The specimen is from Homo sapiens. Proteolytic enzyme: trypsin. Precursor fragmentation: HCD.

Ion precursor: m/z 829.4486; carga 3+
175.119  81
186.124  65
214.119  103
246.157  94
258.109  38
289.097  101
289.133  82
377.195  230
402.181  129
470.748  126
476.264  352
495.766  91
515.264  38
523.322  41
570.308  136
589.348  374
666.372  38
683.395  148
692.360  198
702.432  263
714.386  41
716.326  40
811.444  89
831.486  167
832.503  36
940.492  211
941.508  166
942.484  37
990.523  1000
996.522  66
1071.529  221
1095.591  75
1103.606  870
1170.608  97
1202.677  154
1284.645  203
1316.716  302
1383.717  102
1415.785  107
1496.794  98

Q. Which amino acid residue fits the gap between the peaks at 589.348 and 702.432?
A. The gap comes to 113.084. The residue that fits is leucine or isoleucine (L/I), residue mass 113.084.

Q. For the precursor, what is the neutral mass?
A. Subtract 1.00728 from the m/z and multiply the result by 3: 2485.324 Da.

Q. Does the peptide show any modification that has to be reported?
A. Yes, record carbamidomethylation on C2 and carbamidomethylation on C14.

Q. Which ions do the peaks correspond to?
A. 175.119 [y1] | 246.157 [y2] | 377.195 [y3] | 476.264 [y4] | 589.348 [y5] | 702.432 [y6] | 990.523 [y8] | 495.766 [y8(2+)] | 1103.606 [y9] | 1202.677 [y10] | 1316.716 [y11] | 1415.785 [y12] | 289.133 [b2] | 570.308 [b5] | 683.395 [b6] | 811.444 [b7] | 940.492 [b8] | 470.748 [b8(2+)] | 1071.529 [b9] | 1170.608 [b10] | 1284.645 [b11] | 1383.717 [b12] | 692.360 [b12(2+)] | 1496.794 [b13] | 666.372 [b6-NH3] | 186.124 [int VN-CO] | 214.119 [int VN] | 258.109 [int QE] | 289.097 [int C[+57.0215]Q] | 402.181 [int IC[+57.0215]Q] | 515.264 [int IC[+57.0215]QL] | 523.322 [int PALLQ]

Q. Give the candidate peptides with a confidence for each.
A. KC[+57.0215]PALLQEMVNVIC[+57.0215]QLIVMAR
P(correct): 0.90
Alternative assignments: none close

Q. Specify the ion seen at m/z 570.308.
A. m/z 570.308 is b5: the first 5 residues (KCPAL), charge 1+.

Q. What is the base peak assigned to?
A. The signal at m/z 990.523 is annotated y8: the last 8 residues (CQLIVMAR), charge 1+.